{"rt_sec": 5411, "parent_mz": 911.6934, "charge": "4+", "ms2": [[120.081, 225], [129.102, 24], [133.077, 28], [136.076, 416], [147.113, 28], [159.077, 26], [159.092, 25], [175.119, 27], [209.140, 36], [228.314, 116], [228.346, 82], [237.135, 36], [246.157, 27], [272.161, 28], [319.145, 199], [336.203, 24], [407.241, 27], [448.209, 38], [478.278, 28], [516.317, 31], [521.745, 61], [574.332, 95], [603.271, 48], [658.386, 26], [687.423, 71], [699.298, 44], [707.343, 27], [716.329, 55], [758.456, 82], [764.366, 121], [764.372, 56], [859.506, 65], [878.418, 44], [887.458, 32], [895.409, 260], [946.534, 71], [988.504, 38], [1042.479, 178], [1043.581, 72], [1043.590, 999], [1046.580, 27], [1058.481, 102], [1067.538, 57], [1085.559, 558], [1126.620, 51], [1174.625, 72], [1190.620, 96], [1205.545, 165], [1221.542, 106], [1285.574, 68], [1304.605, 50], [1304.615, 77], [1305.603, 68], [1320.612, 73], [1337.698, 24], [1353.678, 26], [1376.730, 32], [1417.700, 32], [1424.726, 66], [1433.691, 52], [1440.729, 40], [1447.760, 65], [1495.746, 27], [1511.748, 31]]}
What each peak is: 175.119 -> y1+ +R, 246.157 -> y2+ +A, 574.332 -> y5+ +SQL, 687.423 -> y6+ +L, 758.456 -> y7+ +A, 859.506 -> y8+ +T, 946.534 -> y9+ +S, 1043.581 -> y10+ +P, 1190.620 -> y11+ +M[Oxidation], 1353.678 -> y12+ +Y, 1440.729 -> y13+ +S, 1511.748 -> y14+ +A, 237.135 -> b2+ +HV, 336.203 -> b3+ +V, 407.241 -> b4+ +A, 478.278 -> b5+ +A, 707.343 -> b7+ +ND, 764.366 -> b8+ +G, 895.409 -> b9+ +M, 448.209 -> b9++, 1042.479 -> b10+ +F, 521.745 -> b10++, 1205.545 -> b11+ +Y, 603.271 -> b11++, 1304.605 -> b12+ +V, 1417.700 -> b13+ +L, 1126.620 -> y11-CH4SO+, 1447.760 -> y14-CH4SO+, 1058.481 -> b20-NH3++, 209.140 -> a2+, 159.077 -> internal AS, 272.161 -> internal IAS, 120.081 -> imm F, 136.076 -> imm Y, 1305.603 -> b12+ isotope
Proposed sequence: HVVAANDGMFYVLNSSGQEIASYM[Oxidation]PSTALSQLAR (99%)
Mods: oxidation on M24
Formula: C158H247N43O52S2
Theoretical neutral mass: 3642.7447 Da
Explained intensity: 48%
Bonds covered: 23 of 33
Measured neutral mass: 3642.744 Da
Residues the ladder does not order: H1-V2, N6-D7, N14-I20, S30-L32

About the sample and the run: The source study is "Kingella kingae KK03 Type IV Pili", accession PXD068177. Source organism: Kingella kingae PYKK081. The sample: strain: KK03; genotype: wild type; material: purified type IV pili; medium: chocolate agar. Proteins were digested with trypsin. Spectrometer: Orbitrap Exploris 480.